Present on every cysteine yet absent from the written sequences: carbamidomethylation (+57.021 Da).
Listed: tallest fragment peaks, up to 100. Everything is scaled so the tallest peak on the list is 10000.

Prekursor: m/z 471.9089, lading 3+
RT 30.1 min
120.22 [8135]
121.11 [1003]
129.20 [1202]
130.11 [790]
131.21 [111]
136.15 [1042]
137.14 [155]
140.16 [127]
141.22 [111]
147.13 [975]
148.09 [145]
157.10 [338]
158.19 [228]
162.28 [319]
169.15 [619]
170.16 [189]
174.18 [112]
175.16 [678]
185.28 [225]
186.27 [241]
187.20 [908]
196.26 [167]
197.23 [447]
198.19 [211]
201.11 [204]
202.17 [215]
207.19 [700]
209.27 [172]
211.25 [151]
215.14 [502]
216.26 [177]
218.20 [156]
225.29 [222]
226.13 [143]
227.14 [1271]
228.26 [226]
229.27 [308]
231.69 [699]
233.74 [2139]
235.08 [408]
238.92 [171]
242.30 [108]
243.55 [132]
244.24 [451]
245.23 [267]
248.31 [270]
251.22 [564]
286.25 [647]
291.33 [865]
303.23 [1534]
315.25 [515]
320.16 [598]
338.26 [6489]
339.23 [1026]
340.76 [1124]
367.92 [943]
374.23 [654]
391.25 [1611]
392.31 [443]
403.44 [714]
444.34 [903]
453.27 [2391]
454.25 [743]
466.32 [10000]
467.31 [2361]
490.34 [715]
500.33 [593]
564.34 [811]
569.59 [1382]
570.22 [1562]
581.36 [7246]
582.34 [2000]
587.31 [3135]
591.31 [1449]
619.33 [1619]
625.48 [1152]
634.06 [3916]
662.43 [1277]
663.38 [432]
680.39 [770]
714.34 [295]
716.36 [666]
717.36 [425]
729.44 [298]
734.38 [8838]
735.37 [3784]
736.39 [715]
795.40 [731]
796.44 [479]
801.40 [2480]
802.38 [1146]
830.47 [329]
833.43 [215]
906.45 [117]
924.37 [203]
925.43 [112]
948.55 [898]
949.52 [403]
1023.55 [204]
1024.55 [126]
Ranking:
1) FSRVEDVDYRK [99%]
Elemental formula: C62H96N18O20 | Cleavages seen: 10 of 10 | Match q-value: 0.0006 | Order not shown by the fragments: none
Assignments: 120.22 (Imm-F), 129.20 (y1-H2O), 136.15 (Imm-Y), 147.13 (y1), 207.19 (a2), 233.74 (y3 2+), 235.08 (b2), 286.25 (y2-NH3), 291.33 (y4 2+), 303.23 (y2), 340.76 (y5 2+), 367.92 (b6 2+), 374.23 (b3-NH3), 391.25 (b3), 392.31 (b3 isotope), 466.32 (y3), 467.31 (y3 isotope), 490.34 (b4), 564.34 (y4-NH3), 581.36 (y4), 582.34 (y4 isotope), 619.33 (b5), 625.48 (b10-H2O 2+ or y10-NH3 2+), 634.06 (y10 2+), 662.43 (y5-H2O), 680.39 (y5), 716.36 (b6-H2O), 734.38 (b6), 735.37 (b6 isotope), 795.40 (y6), 796.44 (y6 isotope), 833.43 (b7), 948.55 (b8), 949.52 (b8 isotope), 1023.55 (y8), 1024.55 (y8 isotope)

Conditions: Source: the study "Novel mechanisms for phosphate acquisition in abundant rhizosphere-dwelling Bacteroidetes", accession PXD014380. In terms of species, the sample is from Flavobacterium sp. 316. Digestion of the proteins employed trypsin. Instrument used: Orbitrap Fusion ETD. Low-resolution MS/MS; allow 0.5 m/z on fragment masses.